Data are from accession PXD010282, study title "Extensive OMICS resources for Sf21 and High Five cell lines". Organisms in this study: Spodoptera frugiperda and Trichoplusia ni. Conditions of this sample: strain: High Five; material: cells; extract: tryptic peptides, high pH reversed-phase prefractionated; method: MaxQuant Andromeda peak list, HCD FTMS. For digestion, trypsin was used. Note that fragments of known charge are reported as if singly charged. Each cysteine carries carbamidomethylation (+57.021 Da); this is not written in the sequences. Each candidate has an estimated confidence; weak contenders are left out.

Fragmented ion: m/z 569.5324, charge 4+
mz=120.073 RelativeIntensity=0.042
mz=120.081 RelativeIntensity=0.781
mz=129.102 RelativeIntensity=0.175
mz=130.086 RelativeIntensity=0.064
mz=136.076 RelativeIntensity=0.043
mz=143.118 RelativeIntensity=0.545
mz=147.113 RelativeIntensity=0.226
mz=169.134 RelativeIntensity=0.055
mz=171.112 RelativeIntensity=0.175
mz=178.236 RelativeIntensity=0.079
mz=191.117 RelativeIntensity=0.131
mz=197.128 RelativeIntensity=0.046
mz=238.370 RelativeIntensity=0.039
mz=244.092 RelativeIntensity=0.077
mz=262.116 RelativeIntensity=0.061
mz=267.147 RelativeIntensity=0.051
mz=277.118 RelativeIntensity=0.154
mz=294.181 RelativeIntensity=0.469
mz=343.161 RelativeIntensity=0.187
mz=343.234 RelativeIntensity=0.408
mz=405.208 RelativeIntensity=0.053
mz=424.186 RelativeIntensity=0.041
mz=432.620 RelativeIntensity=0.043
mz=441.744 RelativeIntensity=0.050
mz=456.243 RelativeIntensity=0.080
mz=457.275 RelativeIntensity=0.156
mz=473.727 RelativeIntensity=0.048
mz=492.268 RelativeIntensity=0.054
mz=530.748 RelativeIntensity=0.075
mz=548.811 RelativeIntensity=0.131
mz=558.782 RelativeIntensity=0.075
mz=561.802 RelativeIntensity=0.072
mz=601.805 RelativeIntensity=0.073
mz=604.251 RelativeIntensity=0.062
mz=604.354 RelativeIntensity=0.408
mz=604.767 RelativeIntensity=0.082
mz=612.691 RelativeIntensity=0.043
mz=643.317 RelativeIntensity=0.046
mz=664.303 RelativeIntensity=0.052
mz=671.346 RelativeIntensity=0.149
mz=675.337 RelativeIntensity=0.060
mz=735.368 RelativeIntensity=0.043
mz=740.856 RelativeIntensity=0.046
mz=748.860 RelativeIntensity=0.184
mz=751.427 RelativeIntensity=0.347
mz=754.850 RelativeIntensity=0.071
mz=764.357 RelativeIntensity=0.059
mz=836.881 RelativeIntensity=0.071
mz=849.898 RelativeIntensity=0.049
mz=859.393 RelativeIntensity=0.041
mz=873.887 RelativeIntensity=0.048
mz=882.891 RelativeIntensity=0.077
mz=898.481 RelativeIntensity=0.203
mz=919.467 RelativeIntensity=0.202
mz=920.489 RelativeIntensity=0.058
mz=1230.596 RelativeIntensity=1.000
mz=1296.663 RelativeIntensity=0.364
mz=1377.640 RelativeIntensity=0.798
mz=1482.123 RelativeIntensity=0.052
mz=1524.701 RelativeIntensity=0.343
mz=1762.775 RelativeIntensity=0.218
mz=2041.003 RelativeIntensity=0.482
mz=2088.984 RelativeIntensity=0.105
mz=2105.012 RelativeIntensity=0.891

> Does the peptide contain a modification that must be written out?
Yes; oxidation on M12.

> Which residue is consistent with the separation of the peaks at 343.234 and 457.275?
The match is asparagine (N): gap 114.041, residue mass 114.043.

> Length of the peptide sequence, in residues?
The peptide has 19 residues.

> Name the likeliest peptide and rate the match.
AVSQREPPHNNM[Oxidation]FFFNPVK
Assignment confidence: 99%

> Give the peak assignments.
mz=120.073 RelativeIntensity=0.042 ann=unknown
mz=120.081 RelativeIntensity=0.781 ann=imm F
mz=129.102 RelativeIntensity=0.175 ann=y1-H2O
mz=130.086 RelativeIntensity=0.064 ann=y1-NH3
mz=136.076 RelativeIntensity=0.043 ann=unknown
mz=143.118 RelativeIntensity=0.545 ann=a2
mz=147.113 RelativeIntensity=0.226 ann=y1
mz=169.134 RelativeIntensity=0.055 ann=int(PV-CO)
mz=171.112 RelativeIntensity=0.175 ann=b2
mz=178.236 RelativeIntensity=0.079 ann=unknown
mz=191.117 RelativeIntensity=0.131 ann=unknown
mz=197.128 RelativeIntensity=0.046 ann=int(PV)
mz=238.370 RelativeIntensity=0.039 ann=unknown
mz=244.092 RelativeIntensity=0.077 ann=unknown
mz=262.116 RelativeIntensity=0.061 ann=int(FN)
mz=267.147 RelativeIntensity=0.051 ann=unknown
mz=277.118 RelativeIntensity=0.154 ann=unknown
mz=294.181 RelativeIntensity=0.469 ann=unknown
mz=343.161 RelativeIntensity=0.187 ann=unknown
mz=343.234 RelativeIntensity=0.408 ann=y3
mz=405.208 RelativeIntensity=0.053 ann=unknown
mz=424.186 RelativeIntensity=0.041 ann=unknown
mz=432.620 RelativeIntensity=0.043 ann=unknown
mz=441.744 RelativeIntensity=0.050 ann=unknown
mz=456.243 RelativeIntensity=0.080 ann=unknown
mz=457.275 RelativeIntensity=0.156 ann=y4
mz=473.727 RelativeIntensity=0.048 ann=unknown
mz=492.268 RelativeIntensity=0.054 ann=unknown
mz=530.748 RelativeIntensity=0.075 ann=unknown
mz=548.811 RelativeIntensity=0.131 ann=unknown
mz=558.782 RelativeIntensity=0.075 ann=b10++
mz=561.802 RelativeIntensity=0.072 ann=unknown
mz=601.805 RelativeIntensity=0.073 ann=unknown
mz=604.251 RelativeIntensity=0.062 ann=unknown
mz=604.354 RelativeIntensity=0.408 ann=unknown
mz=604.767 RelativeIntensity=0.082 ann=unknown
mz=612.691 RelativeIntensity=0.043 ann=unknown
mz=643.317 RelativeIntensity=0.046 ann=unknown
mz=664.303 RelativeIntensity=0.052 ann=unknown
mz=671.346 RelativeIntensity=0.149 ann=b6
mz=675.337 RelativeIntensity=0.060 ann=unknown
mz=735.368 RelativeIntensity=0.043 ann=y18+++
mz=740.856 RelativeIntensity=0.046 ann=unknown
mz=748.860 RelativeIntensity=0.184 ann=unknown
mz=751.427 RelativeIntensity=0.347 ann=unknown
mz=754.850 RelativeIntensity=0.071 ann=unknown
mz=764.357 RelativeIntensity=0.059 ann=unknown
mz=836.881 RelativeIntensity=0.071 ann=unknown
mz=849.898 RelativeIntensity=0.049 ann=unknown
mz=859.393 RelativeIntensity=0.041 ann=unknown
mz=873.887 RelativeIntensity=0.048 ann=unknown
mz=882.891 RelativeIntensity=0.077 ann=unknown
mz=898.481 RelativeIntensity=0.203 ann=y7
mz=919.467 RelativeIntensity=0.202 ann=unknown
mz=920.489 RelativeIntensity=0.058 ann=unknown
mz=1230.596 RelativeIntensity=1.000 ann=b11
mz=1296.663 RelativeIntensity=0.364 ann=unknown
mz=1377.640 RelativeIntensity=0.798 ann=b12
mz=1482.123 RelativeIntensity=0.052 ann=unknown
mz=1524.701 RelativeIntensity=0.343 ann=b13
mz=1762.775 RelativeIntensity=0.218 ann=unknown
mz=2041.003 RelativeIntensity=0.482 ann=y17-CH4SO
mz=2088.984 RelativeIntensity=0.105 ann=unknown
mz=2105.012 RelativeIntensity=0.891 ann=y17

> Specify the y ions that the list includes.
y1, y3, y4, y7, y17 and y18.

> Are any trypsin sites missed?
The number of missed sites is 1: after R5.

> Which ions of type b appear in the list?
b2, b6, b10, b11, b12 and b13.